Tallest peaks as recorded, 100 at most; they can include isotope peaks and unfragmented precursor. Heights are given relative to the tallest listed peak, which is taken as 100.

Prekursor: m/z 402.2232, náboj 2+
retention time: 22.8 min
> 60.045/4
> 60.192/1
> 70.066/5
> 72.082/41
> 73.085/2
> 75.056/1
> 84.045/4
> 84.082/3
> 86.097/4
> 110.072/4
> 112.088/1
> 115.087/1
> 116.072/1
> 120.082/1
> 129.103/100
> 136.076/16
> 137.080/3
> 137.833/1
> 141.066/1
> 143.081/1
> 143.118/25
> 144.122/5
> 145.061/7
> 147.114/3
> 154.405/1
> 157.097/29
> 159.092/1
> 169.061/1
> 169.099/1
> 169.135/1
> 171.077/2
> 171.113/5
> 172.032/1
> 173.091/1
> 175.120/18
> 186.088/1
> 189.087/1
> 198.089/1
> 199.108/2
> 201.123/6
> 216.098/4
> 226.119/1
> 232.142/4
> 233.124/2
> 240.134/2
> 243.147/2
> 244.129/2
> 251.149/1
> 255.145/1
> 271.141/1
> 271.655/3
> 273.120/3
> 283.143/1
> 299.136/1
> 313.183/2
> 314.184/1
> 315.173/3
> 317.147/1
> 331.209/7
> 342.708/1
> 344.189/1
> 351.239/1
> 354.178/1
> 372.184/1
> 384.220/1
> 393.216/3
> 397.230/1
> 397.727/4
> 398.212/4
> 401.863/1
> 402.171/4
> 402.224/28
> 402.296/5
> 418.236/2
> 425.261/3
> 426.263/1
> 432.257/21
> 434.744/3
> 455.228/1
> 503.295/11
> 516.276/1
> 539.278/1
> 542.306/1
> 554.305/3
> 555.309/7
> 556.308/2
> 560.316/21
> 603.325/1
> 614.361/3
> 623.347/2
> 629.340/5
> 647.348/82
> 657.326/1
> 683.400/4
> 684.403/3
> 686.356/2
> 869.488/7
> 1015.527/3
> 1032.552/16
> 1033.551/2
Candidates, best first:
1. GVSGATVGR (99%)
PTMs: none
Matched intensity: 68%
Bonds covered: 7 of 8
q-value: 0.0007
Protein match: Protein ARK2N (ARK2N, Q96B23)
Protein's organism: Homo sapiens
Peak assignments:
60.05,imm(S)
72.08,imm(V)
73.09,imm(V) iso1
112.09,imm(R-NH3)
129.10,a2
145.06,int(SG)
157.10,b2
173.09,int(AT)
175.12,y1
198.09,int(SGA-H2O)
201.12,int(TV)
216.10,int(SGA)
226.12,b3-H2O
232.14,y2
243.15,y5-H2O++
244.13,b3
271.66,y6-H2O++
283.14,b4-H2O
315.17,y7-H2O++
317.15,int(SGAT)
331.21,y3
354.18,b5-H2O
393.22,precursor-H2O++
402.22,precursor++
432.26,y4
455.23,b6-H2O
503.30,y5
542.31,y6-H2O
560.32,y6
629.34,y7-H2O
647.35,y7

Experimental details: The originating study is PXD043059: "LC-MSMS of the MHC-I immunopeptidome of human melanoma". Sample organism: Homo sapiens. Conditions of this sample: extract: MHC class I immunoprecipitated peptides. The peptides went into the measurement without being digested by a protease. Which instrument? orbitrap.